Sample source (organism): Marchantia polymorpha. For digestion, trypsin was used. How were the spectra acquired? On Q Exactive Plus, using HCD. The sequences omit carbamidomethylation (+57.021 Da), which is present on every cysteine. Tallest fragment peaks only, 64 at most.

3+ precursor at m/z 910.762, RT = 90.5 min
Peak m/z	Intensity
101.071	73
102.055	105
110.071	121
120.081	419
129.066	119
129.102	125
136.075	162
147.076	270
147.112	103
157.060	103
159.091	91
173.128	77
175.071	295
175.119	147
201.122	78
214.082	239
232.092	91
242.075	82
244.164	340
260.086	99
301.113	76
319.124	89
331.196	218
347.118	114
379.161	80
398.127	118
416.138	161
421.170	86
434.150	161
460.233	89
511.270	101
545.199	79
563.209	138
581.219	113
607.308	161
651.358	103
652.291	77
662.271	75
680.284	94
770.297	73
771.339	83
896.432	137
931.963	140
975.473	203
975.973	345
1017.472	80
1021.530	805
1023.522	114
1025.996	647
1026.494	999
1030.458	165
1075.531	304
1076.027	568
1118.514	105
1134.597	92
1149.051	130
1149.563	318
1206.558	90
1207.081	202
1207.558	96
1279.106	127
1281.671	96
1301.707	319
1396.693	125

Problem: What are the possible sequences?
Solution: SSGSDFVTSAGNSHDFLPGFIFESPK, probability 99%

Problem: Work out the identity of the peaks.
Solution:
- 101.07: int. AG-CO
- 102.06: immonium E
- 110.07: immonium H
- 120.08: immonium F
- 129.07: int. AG
- 129.10: y1-H2O
- 147.08: a2
- 147.11: y1
- 157.06: b2-H2O
- 173.13: int. VT-CO
- 175.07: b2
- 201.12: int. VT
- 214.08: b3-H2O
- 232.09: b3
- 242.08: int. GSD-H2O
- 244.16: y2
- 260.09: int. GSD
- 301.11: b4-H2O
- 319.12: b4
- 331.20: y3
- 347.12: int. SGSD
- 416.14: b5-H2O
- 434.15: b5
- 460.23: y4
- 511.27: y9++
- 563.21: b6-H2O
- 581.22: b6
- 607.31: y5
- 652.29: a7
- 662.27: b7-H2O
- 680.28: b7
- 896.43: y16++
- 931.96: y17++
- 975.47: y18++
- 975.97: y18++ isotope
- 1017.47: y19-NH3++
- 1021.53: y9
- 1026.00: y19++
- 1026.49: y19++ isotope
- 1075.53: y20++
- 1076.03: y20++ isotope
- 1149.05: y21++
- 1206.56: y22++
- 1281.67: y11
- 1396.69: y12

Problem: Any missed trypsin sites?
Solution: Count: 0.

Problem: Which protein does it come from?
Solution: DCD domain-containing protein (Mp_1g14410, A0AAF6AQ39), residues 173 to 198 (other genes whose proteins hold it: 1).

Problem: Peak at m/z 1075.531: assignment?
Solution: m/z 1075.531 = y20++; the last 20 residues (VTSAGNSHDFLPGFIFESPK), charge 2+.